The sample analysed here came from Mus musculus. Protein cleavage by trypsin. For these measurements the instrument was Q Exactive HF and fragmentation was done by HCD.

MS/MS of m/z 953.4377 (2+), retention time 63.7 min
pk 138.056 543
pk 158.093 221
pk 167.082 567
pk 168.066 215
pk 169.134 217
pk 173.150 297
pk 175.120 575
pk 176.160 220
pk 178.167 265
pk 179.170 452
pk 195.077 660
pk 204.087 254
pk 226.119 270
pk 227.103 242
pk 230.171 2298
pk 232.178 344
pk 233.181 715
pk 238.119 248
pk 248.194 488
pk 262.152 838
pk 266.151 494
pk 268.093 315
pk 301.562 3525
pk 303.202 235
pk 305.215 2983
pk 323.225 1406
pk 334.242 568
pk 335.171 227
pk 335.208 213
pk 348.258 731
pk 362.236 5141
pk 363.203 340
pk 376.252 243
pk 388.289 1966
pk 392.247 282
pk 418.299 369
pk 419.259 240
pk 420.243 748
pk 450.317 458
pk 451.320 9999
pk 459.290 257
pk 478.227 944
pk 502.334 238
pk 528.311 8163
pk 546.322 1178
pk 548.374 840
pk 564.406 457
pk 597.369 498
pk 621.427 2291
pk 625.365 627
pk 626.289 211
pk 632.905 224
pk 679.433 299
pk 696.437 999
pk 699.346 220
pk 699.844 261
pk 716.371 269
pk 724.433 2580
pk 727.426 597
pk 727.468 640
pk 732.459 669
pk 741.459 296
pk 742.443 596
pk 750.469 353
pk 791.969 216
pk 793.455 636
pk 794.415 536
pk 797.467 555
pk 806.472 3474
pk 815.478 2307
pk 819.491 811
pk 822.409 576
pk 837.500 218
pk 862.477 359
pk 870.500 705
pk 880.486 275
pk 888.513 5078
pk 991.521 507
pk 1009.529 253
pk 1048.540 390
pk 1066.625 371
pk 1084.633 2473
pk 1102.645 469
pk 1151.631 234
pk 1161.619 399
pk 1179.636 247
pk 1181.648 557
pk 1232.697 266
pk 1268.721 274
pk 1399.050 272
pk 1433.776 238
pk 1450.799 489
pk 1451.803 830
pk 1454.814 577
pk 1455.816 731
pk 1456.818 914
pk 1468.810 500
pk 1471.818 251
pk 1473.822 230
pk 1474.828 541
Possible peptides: {"(+304.21)-GPS(+79.97)PVS(+79.97)S(+79.97)EGIK(+304.21)": 0.98}
Mods: a TMTpro tag on the N-terminus, phosphorylation on S3, phosphorylation on S6, phosphorylation on S7 and a TMTpro tag on K11; Chemical formula: C61[13C]14H129N14[15N]4O32P3; Calculated monoisotopic mass: 1904.8584 Da; Intensity explained: 39%; Bond coverage: 8 of 10; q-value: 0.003; Protein's organism: Mus musculus; Precursor neutral mass: 1904.861 Da
Interpreted peaks:
m/z 451.320: y1
m/z 564.406: y2
m/z 621.427: y3
m/z 750.469: y4
m/z 362.236: b1
m/z 459.290: b2
m/z 626.289: b3
m/z 822.409: b5
m/z 732.459: y4-H2O
m/z 819.491: y5-H3PO4
m/z 528.311: b3-H3PO4
m/z 625.365: b4-H3PO4
m/z 724.433: b5-H3PO4
m/z 334.242: a1
m/z 794.415: a5
m/z 305.215: cleaved tag